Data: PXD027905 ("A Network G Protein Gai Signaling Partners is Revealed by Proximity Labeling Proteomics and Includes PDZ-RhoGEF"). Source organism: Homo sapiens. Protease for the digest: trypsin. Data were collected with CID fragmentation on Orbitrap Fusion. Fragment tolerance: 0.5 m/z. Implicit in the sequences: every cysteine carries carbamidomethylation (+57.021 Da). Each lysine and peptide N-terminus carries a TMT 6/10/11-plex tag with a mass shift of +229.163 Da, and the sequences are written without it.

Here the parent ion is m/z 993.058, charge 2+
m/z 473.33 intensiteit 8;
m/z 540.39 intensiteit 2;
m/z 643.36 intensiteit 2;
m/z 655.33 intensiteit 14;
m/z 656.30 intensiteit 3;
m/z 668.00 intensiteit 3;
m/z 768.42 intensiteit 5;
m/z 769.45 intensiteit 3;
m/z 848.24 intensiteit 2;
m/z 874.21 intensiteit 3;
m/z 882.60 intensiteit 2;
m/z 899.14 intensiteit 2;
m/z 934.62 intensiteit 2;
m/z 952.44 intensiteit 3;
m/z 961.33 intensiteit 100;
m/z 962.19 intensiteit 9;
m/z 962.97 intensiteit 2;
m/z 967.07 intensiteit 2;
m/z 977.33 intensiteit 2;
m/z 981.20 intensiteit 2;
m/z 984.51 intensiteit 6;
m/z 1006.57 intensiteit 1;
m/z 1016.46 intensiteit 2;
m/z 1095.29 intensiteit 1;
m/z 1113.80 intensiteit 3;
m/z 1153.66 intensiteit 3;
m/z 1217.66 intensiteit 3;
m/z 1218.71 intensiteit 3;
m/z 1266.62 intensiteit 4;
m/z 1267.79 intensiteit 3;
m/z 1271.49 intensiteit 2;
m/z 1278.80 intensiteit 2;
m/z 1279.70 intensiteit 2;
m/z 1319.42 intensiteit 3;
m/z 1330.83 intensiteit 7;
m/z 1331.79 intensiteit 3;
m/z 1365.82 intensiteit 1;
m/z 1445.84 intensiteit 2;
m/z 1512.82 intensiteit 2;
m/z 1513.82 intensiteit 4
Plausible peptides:
#1 GPGVDLPSVNLSM(ox)PK (99%)
Modified residues: oxidation on M13
Elemental formula: C82[13C]8H151N19[15N]2O26S
Calculated mass: 1984.1069 Da
Matched intensity: 24%
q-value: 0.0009
From protein: Neuroblast differentiation-associated protein AHNAK (AHNAK, Q09666)
Taxon: Homo sapiens
Identified fragments:
m/z 473.33 intensiteit 8 = y2;
m/z 540.39 intensiteit 2 = none;
m/z 643.36 intensiteit 2 = none;
m/z 655.33 intensiteit 14 = b5;
m/z 656.30 intensiteit 3 = b5 isotope;
m/z 668.00 intensiteit 3 = none;
m/z 768.42 intensiteit 5 = b6;
m/z 769.45 intensiteit 3 = none;
m/z 848.24 intensiteit 2 = none;
m/z 874.21 intensiteit 3 = none;
m/z 882.60 intensiteit 2 = none;
m/z 899.14 intensiteit 2 = none;
m/z 934.62 intensiteit 2 = none;
m/z 952.44 intensiteit 3 = b8;
m/z 961.33 intensiteit 100 = none;
m/z 962.19 intensiteit 9 = none;
m/z 962.97 intensiteit 2 = none;
m/z 967.07 intensiteit 2 = none;
m/z 977.33 intensiteit 2 = none;
m/z 981.20 intensiteit 2 = none;
m/z 984.51 intensiteit 6 = none;
m/z 1006.57 intensiteit 1 = none;
m/z 1016.46 intensiteit 2 = none;
m/z 1095.29 intensiteit 1 = none;
m/z 1113.80 intensiteit 3 = none;
m/z 1153.66 intensiteit 3 = none;
m/z 1217.66 intensiteit 3 = y9;
m/z 1218.71 intensiteit 3 = none;
m/z 1266.62 intensiteit 4 = none;
m/z 1267.79 intensiteit 3 = none;
m/z 1271.49 intensiteit 2 = none;
m/z 1278.80 intensiteit 2 = b11;
m/z 1279.70 intensiteit 2 = b11 isotope;
m/z 1319.42 intensiteit 3 = none;
m/z 1330.83 intensiteit 7 = y10;
m/z 1331.79 intensiteit 3 = y10 isotope;
m/z 1365.82 intensiteit 1 = b12;
m/z 1445.84 intensiteit 2 = none;
m/z 1512.82 intensiteit 2 = b13;
m/z 1513.82 intensiteit 4 = none